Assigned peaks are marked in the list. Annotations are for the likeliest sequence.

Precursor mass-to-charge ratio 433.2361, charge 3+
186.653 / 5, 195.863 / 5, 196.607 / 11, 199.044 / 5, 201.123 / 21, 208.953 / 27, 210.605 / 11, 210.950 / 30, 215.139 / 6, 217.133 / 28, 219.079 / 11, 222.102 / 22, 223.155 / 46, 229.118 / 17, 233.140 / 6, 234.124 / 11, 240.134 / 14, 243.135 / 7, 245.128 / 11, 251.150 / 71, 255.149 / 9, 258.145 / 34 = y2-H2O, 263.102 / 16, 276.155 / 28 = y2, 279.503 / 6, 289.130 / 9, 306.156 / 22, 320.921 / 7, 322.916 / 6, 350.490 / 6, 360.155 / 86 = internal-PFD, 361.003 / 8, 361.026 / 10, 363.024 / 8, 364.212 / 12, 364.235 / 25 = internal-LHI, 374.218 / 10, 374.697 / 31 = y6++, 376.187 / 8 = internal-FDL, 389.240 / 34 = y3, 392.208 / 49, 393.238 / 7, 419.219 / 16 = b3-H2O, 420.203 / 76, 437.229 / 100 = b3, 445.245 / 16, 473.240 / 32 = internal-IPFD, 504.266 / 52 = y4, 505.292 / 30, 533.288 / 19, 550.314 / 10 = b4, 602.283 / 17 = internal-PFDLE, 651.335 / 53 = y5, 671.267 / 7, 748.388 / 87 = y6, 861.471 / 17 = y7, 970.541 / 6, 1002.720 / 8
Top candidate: WLHIPFDLEK
Certainty: 99%
Modified residues: none
Molecular formula: C64H92N14O15
Monoisotopic mass: 1296.6867 Da
Explained intensity: 47%
Backbone bonds with an ion: 6 of 9
Order not shown by the fragments: W1-H3, E9-K10

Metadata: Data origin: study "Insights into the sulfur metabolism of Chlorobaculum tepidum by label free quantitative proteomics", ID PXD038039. Sample from Chlorobaculum tepidum TLS. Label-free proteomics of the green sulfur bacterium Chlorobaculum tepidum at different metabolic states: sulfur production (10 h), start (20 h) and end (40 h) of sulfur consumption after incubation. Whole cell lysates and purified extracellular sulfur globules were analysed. Conditions of this sample: material: whole cell lysate; time: 40 hours post incubation. Digested with trypsin. The method of fragmentation was HCD.